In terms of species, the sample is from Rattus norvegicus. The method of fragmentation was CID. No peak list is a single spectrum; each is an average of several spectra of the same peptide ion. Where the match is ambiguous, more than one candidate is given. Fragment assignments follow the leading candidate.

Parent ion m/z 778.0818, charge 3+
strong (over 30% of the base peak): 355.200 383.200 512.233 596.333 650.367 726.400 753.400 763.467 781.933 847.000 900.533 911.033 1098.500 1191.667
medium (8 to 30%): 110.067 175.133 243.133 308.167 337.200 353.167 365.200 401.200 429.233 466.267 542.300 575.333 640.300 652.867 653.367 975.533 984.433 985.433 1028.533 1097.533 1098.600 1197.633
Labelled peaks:
* 243.133 = internal LE
* 355.200 = a4
* 365.200 = b4-H2O
* 383.200 = b4
* 512.233 = b5
* 596.333 = y10++
* 640.300 = b6
* 650.367 = y5
* 652.867 = y11++
* 653.367 = y11++ M+1
* 726.400 = y12++
* 753.400 = b7
* 763.467 = y6
* 781.933 = y13-NH3++
* 847.000 = y14++
* 900.533 = y7
* 911.033 = y15++
* 975.533 = y16++
* 1028.533 = b9
* 1191.667 = y10
Assignment: Q(-17.03)GTLEQLQFIPGHHLPQHLR - firm
Molecular formula: C106H162N32O28
Explained intensity: 69%
Bonds covered: 10 of 19
Residues whose order the peaks leave open: Q1-L4, P11-H13, P16-R20